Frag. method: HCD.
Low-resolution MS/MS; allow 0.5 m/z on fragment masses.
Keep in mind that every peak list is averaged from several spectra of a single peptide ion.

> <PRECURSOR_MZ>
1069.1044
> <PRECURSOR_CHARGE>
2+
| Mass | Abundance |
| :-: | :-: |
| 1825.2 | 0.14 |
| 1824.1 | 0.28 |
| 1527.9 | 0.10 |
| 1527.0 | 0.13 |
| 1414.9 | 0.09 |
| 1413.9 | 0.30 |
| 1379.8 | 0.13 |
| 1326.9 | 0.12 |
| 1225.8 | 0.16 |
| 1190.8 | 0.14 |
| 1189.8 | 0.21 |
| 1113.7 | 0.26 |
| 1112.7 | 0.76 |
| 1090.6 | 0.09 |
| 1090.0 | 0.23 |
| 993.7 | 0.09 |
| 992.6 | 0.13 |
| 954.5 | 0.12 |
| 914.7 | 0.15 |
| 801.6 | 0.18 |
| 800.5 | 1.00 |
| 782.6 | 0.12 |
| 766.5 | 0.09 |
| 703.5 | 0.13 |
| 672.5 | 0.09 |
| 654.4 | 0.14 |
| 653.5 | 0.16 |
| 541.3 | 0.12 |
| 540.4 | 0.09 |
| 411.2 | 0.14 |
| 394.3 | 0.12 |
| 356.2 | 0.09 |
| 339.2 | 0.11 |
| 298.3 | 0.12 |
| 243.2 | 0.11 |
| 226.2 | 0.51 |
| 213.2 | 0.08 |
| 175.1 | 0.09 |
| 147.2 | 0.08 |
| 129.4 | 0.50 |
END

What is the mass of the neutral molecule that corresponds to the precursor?
From (m/z − 1.00728) × 2 we get 2136.194 Da.

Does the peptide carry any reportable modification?
Modifications to report: none.

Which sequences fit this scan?
1. ANKPSLLSTLPTNPPAQFLK (prob. 0.99)

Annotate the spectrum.
y1	147.2
y2-NH3	243.2
b4-NH3	394.3
b4	411.2
y6	703.5
b15++	766.5
y7-H2O	782.6
y7	800.5
y7 isotope	801.6
y8	914.7
y10	1112.7
y10 isotope	1113.7
y11	1225.8
y12	1326.9
y13	1413.9
y13 isotope	1414.9
y14	1527.0
y14 isotope	1527.9
y17	1824.1
y17 isotope	1825.2

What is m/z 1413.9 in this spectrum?
m/z: 1413.9 | Ion: y13 | Description: the last 13 residues (STLPTNPPAQFLK), charge 1+